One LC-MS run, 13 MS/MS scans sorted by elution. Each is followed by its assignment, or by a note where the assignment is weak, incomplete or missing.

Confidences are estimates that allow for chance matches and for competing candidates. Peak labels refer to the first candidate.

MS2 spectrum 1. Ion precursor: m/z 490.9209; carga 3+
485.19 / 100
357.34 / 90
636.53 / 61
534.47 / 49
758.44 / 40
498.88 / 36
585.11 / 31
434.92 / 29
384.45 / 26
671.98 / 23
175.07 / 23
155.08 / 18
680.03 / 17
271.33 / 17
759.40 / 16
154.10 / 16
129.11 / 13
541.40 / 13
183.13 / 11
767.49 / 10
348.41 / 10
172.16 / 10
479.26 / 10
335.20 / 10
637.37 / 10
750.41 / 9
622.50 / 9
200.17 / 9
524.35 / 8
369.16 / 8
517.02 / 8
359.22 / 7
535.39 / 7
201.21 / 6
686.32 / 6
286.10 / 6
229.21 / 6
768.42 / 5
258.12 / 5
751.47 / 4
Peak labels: 172.16: a2 | 175.07: y1 | 183.13: b2-17 | 200.17: b2 | 271.33: y4^2 | 286.10: b3-17 | 384.45: y6^2 | 434.92: y7^2 | 485.19: parent-18^3 | 498.88: y8^2 | 524.35: y4-17 | 534.47: y9^2 | 541.40: y4 | 585.11: y10^2 | 636.53: y11^2 | 671.98: y12^2 | 686.32: b7-18 | 750.41: y6-17 | 751.47: y6-17 13C | 767.49: y6 | 768.42: y6 13C
Best candidate: QACTAQTPEPLRR (very likely, 90%)
Protein: Ras GTPase-activating-like protein IQGAP3 (IQGAP3, Q86VI3)
Species: Homo sapiens

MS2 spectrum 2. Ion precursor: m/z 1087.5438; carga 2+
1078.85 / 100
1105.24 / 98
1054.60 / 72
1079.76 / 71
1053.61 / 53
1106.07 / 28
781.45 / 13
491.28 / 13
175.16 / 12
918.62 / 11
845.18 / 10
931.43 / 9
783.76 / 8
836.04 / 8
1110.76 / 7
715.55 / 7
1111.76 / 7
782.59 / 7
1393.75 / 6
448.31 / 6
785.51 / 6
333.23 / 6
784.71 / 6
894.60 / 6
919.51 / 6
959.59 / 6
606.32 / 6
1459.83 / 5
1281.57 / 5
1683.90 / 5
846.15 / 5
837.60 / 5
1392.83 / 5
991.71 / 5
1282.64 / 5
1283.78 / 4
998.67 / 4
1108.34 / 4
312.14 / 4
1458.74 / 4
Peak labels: 175.16: y1 | 491.28: y4 | 606.32: y5 | 836.04: y14-18^2 | 845.18: y14^2 | 998.67: a9 | 1078.85: parent-18^2 | 1683.90: b14
Best candidate: QLEDTVALRQEREDSTQR (very likely, 90%)
Modified residues: none
Formula: C87H148N30O35
Monoisotopic mass: 2173.0723 Da
Intensity explained: 24%
Backbone bonds with an ion: 4 of 17
Protein: Serine/threonine-protein kinase MRCK beta (CDC42BPB, Q9Y5S2)
Species: Homo sapiens

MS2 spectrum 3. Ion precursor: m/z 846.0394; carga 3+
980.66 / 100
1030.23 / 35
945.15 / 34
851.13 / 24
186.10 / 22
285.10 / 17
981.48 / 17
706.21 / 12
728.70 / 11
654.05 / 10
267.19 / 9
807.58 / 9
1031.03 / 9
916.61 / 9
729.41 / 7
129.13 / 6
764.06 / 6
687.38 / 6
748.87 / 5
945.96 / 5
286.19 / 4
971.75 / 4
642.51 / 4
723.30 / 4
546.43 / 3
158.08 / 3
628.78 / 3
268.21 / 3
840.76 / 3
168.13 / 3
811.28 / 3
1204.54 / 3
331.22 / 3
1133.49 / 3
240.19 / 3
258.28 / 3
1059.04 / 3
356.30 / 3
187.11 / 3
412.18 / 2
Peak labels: no assignments
Best candidate: unidentified

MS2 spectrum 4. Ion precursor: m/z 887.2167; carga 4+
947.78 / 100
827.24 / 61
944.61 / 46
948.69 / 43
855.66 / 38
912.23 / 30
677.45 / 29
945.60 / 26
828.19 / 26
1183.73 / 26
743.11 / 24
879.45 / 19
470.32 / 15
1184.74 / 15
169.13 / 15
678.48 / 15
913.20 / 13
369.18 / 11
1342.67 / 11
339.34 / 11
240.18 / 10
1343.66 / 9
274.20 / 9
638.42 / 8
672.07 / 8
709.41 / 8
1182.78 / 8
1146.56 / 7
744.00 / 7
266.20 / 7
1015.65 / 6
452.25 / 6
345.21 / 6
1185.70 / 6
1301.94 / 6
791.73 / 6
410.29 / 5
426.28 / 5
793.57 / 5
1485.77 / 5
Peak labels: 339.34: y7^2 or b4-17 | 426.28: y4 | 677.45: y7 | 743.11: b16^2 | 791.73: b17^2 | 793.57: b9 | 827.24: y18^2 | 855.66: b18^2 | 912.23: b19^2 | 944.61: y10 | 947.78: b20^2 | 1015.65: y11 | 1183.73: y13 | 1184.74: y13 13C | 1301.94: b28^2
Best candidate: ARGAPSPGVLGPHASEPQLAPPACTPAAPAVPGPPGPR (very likely, 90%)
Protein: Serine/threonine-protein kinase PAK 4 (PAK4, O96013)
Species: Homo sapiens

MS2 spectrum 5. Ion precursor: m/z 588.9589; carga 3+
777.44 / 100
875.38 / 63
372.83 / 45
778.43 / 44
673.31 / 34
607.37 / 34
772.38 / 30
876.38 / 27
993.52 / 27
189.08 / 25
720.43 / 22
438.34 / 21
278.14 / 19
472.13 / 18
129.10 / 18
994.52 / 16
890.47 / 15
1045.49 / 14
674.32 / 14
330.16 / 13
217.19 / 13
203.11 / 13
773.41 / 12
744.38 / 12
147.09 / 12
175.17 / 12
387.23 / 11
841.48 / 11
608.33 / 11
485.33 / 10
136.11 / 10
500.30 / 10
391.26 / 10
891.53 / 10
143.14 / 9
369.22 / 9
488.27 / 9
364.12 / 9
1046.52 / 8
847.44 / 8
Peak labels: 129.10: y1-18 | 147.09: y1 | 175.17: a2 | 203.11: b2 | 278.14: y2 | 391.26: y3 | 438.34: b8^2 | 488.27: b4 | 607.37: y5 | 608.33: y5 13C | 673.31: b6 | 674.32: b6 13C | 720.43: y6 | 744.38: b14^2 or a7 | 772.38: b7 | 773.41: b7 13C | 777.44: y7 | 778.43: y7 13C | 875.38: b8 | 876.38: b8 13C | 890.47: y8 | 891.53: y8 13C | 993.52: y9 | 994.52: y9 13C | 1045.49: b10 | 1046.52: b10 13C
Best candidate: SDERQGVCIGLSEIMK (very likely, 90%)
Protein: Stalled ribosome sensor GCN1 (GCN1, Q92616)
Species: Homo sapiens

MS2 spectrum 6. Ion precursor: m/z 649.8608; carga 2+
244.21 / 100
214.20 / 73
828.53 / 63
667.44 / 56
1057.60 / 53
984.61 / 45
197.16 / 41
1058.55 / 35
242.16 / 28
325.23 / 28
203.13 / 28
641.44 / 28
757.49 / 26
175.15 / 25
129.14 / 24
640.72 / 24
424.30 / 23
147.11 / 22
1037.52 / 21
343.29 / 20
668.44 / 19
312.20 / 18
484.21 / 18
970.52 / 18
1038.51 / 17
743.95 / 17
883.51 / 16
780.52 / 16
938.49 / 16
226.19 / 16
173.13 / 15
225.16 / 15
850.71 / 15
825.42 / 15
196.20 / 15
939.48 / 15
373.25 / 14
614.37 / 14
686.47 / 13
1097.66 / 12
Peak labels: 129.14: y1-18 | 147.11: y1 | 214.20: a2 | 225.16: b2-17 | 226.19: y2-18 | 242.16: b2 | 244.21: y2 | 312.20: b3-17 | 325.23: y3-18 | 343.29: y3 | 614.37: b6-18 | 640.72: parent-18^2 | 667.44: y6 | 668.44: y6 13C | 780.52: y7 | 825.42: b8-18 | 883.51: y8 | 938.49: b9-18 | 970.52: y9 | 1037.52: b10-18 | 1057.60: y10 | 1058.55: y10 13C
Best candidate: QLSSCLPNIVPK (very likely, 90%)
Protein: Stalled ribosome sensor GCN1 (GCN1, Q92616)
Species: Homo sapiens

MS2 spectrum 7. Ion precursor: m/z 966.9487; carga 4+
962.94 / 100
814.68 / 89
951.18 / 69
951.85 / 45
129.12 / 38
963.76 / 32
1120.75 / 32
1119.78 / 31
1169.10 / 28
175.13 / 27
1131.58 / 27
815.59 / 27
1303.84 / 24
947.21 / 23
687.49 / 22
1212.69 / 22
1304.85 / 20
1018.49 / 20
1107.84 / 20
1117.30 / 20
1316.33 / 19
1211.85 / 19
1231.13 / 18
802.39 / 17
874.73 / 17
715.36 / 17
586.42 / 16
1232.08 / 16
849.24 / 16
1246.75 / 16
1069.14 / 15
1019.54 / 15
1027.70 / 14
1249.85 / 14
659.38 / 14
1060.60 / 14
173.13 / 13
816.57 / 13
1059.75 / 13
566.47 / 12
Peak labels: no assignments
Best candidate: unassigned

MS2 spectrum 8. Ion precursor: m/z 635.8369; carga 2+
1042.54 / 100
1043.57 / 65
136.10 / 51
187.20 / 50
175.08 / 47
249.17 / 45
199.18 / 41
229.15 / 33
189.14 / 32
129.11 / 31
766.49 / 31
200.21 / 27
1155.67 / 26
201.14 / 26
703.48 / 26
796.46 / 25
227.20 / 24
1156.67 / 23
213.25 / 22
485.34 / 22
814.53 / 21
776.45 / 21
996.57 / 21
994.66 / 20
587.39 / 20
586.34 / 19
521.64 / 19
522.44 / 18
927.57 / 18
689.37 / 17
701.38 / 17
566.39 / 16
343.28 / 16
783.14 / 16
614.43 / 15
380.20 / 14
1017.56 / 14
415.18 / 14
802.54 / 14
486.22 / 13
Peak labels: 136.10: immonium Y | 229.15: y2 | 249.17: a2 | 586.34: a5 | 614.43: b5 | 701.38: b6 | 776.45: y7-18 | 796.46: b7-18 | 814.53: b7 | 927.57: b8 | 994.66: y9 | 1042.54: b9 | 1043.57: b9 13C | 1155.67: b10 | 1156.67: b10 13C
Best candidate: LYAEHSLLDLP (very likely, 90%)
Modified residues: none
Formula: C59H91N13O18
Monoisotopic mass: 1269.6605 Da
Intensity explained: 46%
Backbone bonds with an ion: 7 of 10
Protein: Ceramide-1-phosphate transfer protein (CPTP, Q5TA50)
Species: Homo sapiens

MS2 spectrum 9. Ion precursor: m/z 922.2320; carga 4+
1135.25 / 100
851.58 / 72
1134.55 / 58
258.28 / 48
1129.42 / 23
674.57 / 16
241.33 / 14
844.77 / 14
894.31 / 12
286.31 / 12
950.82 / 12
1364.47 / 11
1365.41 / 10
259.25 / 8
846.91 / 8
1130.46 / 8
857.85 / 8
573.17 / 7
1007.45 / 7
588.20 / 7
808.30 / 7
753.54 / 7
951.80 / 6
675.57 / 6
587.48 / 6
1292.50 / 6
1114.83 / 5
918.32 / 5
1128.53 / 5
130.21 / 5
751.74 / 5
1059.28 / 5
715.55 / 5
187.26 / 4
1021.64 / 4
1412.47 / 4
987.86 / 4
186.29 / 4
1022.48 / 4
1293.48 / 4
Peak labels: 258.28: a2 | 286.31: b2 | 587.48: y10^2 | 674.57: y6 | 675.57: y6 13C | 715.55: b12^2 | 844.77: y15^2 | 894.31: y16^2 or b15^2 | 950.82: y17^2 or b16^2 | 987.86: y26^3 | 1129.42: y20^2 | 1292.50: y23^2 | 1412.47: y25^2
Best candidate: WVPEITHHCPKTPFLLVGTQIDLRDDPSTIEK (very likely, 90%)
Protein: Cell division control protein 42 homolog (CDC42, P60953)
Species: Homo sapiens

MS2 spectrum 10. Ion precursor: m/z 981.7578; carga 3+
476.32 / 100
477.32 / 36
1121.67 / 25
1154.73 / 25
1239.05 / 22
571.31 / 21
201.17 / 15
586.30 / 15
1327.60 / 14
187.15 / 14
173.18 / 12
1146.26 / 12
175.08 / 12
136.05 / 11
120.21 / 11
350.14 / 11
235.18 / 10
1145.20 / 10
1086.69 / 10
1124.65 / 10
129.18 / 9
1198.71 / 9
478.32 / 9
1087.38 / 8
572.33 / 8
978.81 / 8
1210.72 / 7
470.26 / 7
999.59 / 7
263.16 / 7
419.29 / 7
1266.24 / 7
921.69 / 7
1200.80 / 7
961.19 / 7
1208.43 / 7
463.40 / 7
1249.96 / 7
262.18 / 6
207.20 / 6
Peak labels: no assignments
Best candidate: no reliable match

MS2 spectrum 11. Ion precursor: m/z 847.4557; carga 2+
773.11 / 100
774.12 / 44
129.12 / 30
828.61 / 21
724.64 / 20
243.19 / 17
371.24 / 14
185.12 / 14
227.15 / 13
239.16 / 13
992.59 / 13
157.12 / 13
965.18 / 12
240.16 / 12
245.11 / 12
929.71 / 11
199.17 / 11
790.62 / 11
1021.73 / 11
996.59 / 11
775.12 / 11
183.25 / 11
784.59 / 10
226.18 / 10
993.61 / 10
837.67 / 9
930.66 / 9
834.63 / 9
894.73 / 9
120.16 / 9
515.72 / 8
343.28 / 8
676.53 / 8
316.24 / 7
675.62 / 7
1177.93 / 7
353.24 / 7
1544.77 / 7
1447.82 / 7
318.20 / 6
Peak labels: no assignments
Best candidate: unassigned

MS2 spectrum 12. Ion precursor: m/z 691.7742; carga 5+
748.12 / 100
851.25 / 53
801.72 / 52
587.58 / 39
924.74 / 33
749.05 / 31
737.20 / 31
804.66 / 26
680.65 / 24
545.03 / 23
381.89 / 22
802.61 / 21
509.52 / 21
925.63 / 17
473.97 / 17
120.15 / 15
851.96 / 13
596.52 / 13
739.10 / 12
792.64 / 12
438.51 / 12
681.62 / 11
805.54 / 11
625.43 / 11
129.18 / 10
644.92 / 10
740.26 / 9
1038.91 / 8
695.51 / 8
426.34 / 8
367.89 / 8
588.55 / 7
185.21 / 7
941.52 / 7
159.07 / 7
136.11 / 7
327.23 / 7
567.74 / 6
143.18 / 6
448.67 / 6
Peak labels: 120.15: immonium F | 129.18: a1 | 327.23: b3 | 381.89: b8^2 | 426.34: y4 | 438.51: b9^2 | 473.97: b10^2 | 509.52: b11^2 | 545.03: b12^2 | 587.58: y10^2 | 596.52: b13^2 | 625.43: b7 | 644.92: y11^2 | 680.65: y12^2 | 695.51: y6 | 737.20: y13^2 | 739.10: b16-18^2 | 748.12: b16^2 | 801.72: y14^2 | 804.66: b17^2 | 851.25: y15^2 | 924.74: y16^2 | 1038.91: y18^2
Best candidate: RAVGALGHLAAACSTDLFVELADHLLDRLPGPR (very likely, 90%)
Protein: Cullin-associated NEDD8-dissociated protein 2 (CAND2, O75155)
Species: Homo sapiens

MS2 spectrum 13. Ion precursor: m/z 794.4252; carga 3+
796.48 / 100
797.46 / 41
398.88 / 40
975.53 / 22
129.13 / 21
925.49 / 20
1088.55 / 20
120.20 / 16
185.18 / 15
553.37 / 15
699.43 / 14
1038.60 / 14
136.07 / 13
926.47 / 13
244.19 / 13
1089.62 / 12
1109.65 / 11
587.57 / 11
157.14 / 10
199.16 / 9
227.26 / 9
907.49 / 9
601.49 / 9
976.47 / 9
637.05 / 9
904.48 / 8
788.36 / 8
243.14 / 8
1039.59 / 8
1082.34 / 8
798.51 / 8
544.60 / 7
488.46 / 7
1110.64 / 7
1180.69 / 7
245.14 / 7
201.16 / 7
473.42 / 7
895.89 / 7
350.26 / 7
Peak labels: 120.20: immonium F | 129.13: y1-18 | 227.26: y2-17 | 244.19: y2 | 350.26: y6^2 | 398.88: y7^2 | 473.42: y4 | 544.60: b10^2 | 699.43: y6 | 788.36: parent-18^3 | 796.48: y7 | 797.46: y7 13C | 907.49: y8-18 | 925.49: y8 | 926.47: y8 13C | 975.53: y18-18^2 | 1038.60: y9 | 1039.59: y9 13C | 1109.65: y10 | 1110.64: y10 13C | 1180.69: y11
Best candidate: GLKNVFDEAILAALEPPETQPK isolated at M+1 (very likely, 90%)
Modified residues: none
Formula: C108H174N26O34
Monoisotopic mass: 2379.2686 Da
Intensity explained: 67%
Backbone bonds with an ion: 9 of 21

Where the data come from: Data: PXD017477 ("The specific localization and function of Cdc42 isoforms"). The sample material stems from Homo sapiens. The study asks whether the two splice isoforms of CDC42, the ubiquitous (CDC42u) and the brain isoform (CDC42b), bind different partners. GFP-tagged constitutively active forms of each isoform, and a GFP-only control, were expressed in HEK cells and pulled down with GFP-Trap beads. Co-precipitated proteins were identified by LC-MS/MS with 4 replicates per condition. The sample: strain: HEK; material: cell lysate; extract: GFP-Trap immunoprecipitation, on-bead trypsin/LysC digest; time: 2 days after transfection. Digestion: trypsin. Instrument: Orbitrap Fusion; fragmentation: HCD. Fragment tolerance: 0.5 m/z.